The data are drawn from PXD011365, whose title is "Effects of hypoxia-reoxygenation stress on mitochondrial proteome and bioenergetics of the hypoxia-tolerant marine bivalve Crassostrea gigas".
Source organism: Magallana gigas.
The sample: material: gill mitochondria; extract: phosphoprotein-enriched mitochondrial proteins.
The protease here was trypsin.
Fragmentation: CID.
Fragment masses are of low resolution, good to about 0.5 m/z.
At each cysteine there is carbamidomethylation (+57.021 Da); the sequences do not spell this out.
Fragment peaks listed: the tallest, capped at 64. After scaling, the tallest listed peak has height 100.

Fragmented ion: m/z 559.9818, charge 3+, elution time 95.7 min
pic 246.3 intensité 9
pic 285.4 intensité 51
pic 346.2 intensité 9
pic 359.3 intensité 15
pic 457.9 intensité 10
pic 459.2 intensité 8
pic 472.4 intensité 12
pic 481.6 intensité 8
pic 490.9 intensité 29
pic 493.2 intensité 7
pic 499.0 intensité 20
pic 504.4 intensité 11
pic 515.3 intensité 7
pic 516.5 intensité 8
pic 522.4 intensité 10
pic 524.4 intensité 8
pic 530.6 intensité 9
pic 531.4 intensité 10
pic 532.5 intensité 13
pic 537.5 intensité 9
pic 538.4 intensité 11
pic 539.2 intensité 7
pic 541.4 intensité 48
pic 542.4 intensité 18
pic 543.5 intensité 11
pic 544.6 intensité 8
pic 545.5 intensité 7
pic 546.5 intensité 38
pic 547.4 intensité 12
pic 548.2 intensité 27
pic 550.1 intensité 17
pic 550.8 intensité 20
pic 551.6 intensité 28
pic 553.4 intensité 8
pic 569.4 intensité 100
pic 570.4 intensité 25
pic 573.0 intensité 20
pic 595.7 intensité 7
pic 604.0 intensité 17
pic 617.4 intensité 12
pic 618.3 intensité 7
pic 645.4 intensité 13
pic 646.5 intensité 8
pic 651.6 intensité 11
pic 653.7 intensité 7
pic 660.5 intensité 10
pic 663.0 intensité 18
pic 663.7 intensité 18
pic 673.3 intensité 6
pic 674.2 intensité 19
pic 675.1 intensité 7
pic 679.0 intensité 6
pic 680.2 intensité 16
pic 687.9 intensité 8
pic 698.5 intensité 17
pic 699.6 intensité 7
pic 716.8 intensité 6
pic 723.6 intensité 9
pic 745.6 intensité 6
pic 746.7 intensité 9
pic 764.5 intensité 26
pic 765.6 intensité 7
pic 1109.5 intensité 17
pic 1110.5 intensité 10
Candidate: LPGHVLFSEEPLIAR (confidence 99%)
Chemical formula: C78H124N20O21
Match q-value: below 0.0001
Observed mass: 1676.924 Da
Residues the ladder does not order: L1-V5, S8-E9, A14-R15
Peak identities:
- 246.3: y2
- 285.4: y5^2
- 359.3: y3
- 457.9: y8^2
- 472.4: y4
- 490.9: b9^2
- 504.4: b5
- 522.4: y9-H2O^2 or y14^3
- 531.4: y9^2
- 546.5: b10-H2O^2
- 569.4: y5
- 570.4: y5 isotope
- 604.0: b11^2
- 617.4: b6
- 651.6: b12-H2O^2
- 660.5: b12^2
- 698.5: y6
- 699.6: y6 isotope
- 716.8: b13^2
- 764.5: b7
- 765.6: b7 isotope
- 1109.5: b10
- 1110.5: b10 isotope